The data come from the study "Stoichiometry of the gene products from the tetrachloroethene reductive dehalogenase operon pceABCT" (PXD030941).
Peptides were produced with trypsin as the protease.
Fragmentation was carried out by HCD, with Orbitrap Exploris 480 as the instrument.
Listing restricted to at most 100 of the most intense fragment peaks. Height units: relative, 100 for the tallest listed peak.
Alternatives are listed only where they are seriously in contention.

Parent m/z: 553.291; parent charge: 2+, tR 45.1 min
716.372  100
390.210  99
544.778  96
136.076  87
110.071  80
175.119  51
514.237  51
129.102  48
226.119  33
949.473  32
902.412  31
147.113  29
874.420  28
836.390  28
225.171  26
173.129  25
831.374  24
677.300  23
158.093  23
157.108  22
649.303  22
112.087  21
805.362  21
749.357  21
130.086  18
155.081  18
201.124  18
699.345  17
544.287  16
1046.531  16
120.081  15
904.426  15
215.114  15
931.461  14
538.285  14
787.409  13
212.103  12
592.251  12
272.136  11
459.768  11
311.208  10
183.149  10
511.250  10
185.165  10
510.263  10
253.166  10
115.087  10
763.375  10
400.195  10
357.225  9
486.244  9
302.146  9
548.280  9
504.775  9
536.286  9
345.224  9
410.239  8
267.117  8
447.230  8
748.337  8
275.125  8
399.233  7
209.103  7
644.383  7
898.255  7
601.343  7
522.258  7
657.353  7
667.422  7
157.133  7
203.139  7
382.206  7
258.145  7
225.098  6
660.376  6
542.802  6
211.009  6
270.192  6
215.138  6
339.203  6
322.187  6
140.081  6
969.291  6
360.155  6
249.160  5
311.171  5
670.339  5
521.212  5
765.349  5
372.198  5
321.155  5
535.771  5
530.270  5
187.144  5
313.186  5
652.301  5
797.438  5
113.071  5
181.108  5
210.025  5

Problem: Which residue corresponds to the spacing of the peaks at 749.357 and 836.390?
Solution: The spacing comes out at 87.033. That corresponds to serine (S), residue mass 87.032.

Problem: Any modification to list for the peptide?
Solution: No, none to report.

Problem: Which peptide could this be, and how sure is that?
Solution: RISPFDASGR
Probability correct: 0.99

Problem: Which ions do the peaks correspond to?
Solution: 175.119 is y1 +R, 390.210 is y4 +ASG, 652.301 is y6 +FD, 749.357 is y7 +P, 836.390 is y8 +S, 949.473 is y9 +I, 270.192 is b2 +RI, 357.225 is b3 +S, 601.343 is b5 +PF, 716.372 is b6 +D, 787.409 is b7 +A, 931.461 is b9 +SG, 157.108 is y1-H2O, 158.093 is y1-NH3, 215.114 is y2-NH3, 302.146 is y3-NH3, 372.198 is y4-H2O, 253.166 is b2-NH3, 699.345 is b6-NH3, 544.287 is parent-H2O^2+, 544.778 is parent-NH3^2+, 360.155 is int PFD, 112.087 is Imm-R-NH3, 120.081 is Imm-F